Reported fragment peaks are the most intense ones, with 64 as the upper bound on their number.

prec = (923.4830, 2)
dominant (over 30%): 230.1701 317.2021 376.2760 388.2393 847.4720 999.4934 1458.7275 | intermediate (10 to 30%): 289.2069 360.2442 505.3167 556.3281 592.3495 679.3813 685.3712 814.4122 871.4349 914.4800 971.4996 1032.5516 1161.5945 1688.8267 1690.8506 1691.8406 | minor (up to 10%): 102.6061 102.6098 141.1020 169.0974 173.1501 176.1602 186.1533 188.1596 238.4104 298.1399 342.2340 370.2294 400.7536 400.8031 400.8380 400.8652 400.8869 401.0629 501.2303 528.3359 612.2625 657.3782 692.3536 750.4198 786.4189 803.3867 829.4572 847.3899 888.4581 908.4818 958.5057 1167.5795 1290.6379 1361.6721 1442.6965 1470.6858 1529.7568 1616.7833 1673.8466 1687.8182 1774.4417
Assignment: [+229.1629]-SAPAEEGQPASSEK[+229.1629]
Estimated probability: 99%
Other candidates: none in contention
Elemental formula: C72[13C]8H130N18[15N]2O29 | Share of listed intensity explained: 82% | Bond coverage: 13 of 13 | Stretches of unproven order: none
Peak identities: 141.1020 (int(AP-CO)), 169.0974 (int(AP)), 230.1701 (tag ion), 289.2069 (a1), 298.1399 (int(PAE)), 317.2021 (b1), 360.2442 (a2), 370.2294 (b2-H2O), 376.2760 (y1), 388.2393 (b2), 505.3167 (y2), 528.3359 (a4), 556.3281 (b4), 592.3495 (y3), 612.2625 (int(PAEEGQ)), 657.3782 (a5), 679.3813 (y4), 685.3712 (b5), 750.4198 (y5), 786.4189 (a6), 814.4122 (b6), 829.4572 (y6-H2O), 847.4720 (y6), 871.4349 (b7), 914.4800 (parent-H2O^2+), 958.5057 (y7-NH3), 971.4996 (a8), 999.4934 (b8), 1032.5516 (y8), 1161.5945 (y9), 1167.5795 (b10), 1290.6379 (y10), 1361.6721 (y11), 1442.6965 (a13), 1458.7275 (y12), 1470.6858 (b13), 1529.7568 (y13)

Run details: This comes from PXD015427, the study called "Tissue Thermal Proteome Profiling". Biological source: Rattus norvegicus. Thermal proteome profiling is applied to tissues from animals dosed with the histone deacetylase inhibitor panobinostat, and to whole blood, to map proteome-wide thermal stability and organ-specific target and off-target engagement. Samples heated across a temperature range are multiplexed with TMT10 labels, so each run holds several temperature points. Digestion enzyme: trypsin. Instrument: Q Exactive; fragmentation: HCD.